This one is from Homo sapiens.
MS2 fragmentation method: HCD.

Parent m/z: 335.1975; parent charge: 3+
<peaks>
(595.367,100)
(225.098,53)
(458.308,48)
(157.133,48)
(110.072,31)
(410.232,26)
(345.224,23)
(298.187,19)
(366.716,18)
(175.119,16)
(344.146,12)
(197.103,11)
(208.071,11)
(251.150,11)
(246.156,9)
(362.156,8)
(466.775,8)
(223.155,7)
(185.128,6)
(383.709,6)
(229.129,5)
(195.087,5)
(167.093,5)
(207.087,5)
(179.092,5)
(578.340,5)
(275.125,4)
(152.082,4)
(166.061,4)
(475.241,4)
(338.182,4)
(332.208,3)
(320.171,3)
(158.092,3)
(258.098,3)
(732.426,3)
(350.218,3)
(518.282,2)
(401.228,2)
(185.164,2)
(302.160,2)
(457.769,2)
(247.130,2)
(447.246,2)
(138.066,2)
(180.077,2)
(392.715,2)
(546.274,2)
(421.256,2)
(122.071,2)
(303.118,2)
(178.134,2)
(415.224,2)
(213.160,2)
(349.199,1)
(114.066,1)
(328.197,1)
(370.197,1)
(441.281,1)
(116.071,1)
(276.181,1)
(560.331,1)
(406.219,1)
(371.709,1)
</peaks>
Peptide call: ALSHHLVAR 99%
PTMs: none
Matched intensity: 87%
Source protein: Clustered mitochondria protein homolog (CLUH, O75153)
Location: 1146-1154
Residues the ladder does not order: none
Marked peaks:
* 110.07 = Imm-H
* 157.13 = a2
* 158.09 = y1-NH3
* 175.12 = y1
* 185.13 = b2
* 185.16 = internal LV-CO
* 197.10 = internal SH-CO
* 207.09 = internal SH-H2O
* 213.16 = internal LV
* 223.16 = internal HL-CO
* 225.10 = internal SH
* 229.13 = y2-NH3
* 246.16 = y2
* 247.13 = internal HH-CO
* 251.15 = internal HL
* 275.13 = internal HH
* 298.19 = y5^2+
* 320.17 = internal LSH-H2O
* 328.20 = y3-NH3
* 338.18 = internal LSH
* 344.15 = internal SHH-H2O
* 345.22 = y3
* 350.22 = internal HLV
* 362.16 = internal SHH
* 366.72 = y6^2+
* 401.23 = y7-H2O^2+
* 410.23 = y7^2+
* 421.26 = internal HLVA
* 441.28 = y4-NH3
* 457.77 = y8-H2O^2+
* 458.31 = y4
* 466.78 = y8^2+
* 475.24 = internal LSHH
* 518.28 = a5
* 546.27 = b5
* 578.34 = y5-NH3
* 595.37 = y5
* 732.43 = y6